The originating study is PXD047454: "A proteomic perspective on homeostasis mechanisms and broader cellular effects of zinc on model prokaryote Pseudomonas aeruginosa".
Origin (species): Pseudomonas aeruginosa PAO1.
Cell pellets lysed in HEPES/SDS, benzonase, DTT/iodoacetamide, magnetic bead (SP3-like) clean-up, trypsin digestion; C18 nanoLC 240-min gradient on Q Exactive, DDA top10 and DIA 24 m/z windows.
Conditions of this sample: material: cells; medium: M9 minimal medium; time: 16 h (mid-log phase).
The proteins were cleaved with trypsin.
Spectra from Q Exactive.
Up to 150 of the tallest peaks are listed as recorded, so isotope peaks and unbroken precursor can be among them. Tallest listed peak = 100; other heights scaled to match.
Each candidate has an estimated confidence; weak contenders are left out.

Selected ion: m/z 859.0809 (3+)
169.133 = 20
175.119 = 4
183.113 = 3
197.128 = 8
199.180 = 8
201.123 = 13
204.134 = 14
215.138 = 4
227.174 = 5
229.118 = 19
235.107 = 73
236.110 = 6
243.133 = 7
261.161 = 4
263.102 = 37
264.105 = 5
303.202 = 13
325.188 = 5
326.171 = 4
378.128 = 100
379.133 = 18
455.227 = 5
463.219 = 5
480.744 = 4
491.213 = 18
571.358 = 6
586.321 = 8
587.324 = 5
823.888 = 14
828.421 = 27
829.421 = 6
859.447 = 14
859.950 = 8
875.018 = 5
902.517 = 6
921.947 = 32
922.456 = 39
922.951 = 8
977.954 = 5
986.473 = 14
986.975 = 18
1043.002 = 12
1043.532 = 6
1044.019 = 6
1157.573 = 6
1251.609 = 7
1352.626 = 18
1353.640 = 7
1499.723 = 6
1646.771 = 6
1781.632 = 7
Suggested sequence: none found
Measured neutral mass: 2574.221 Da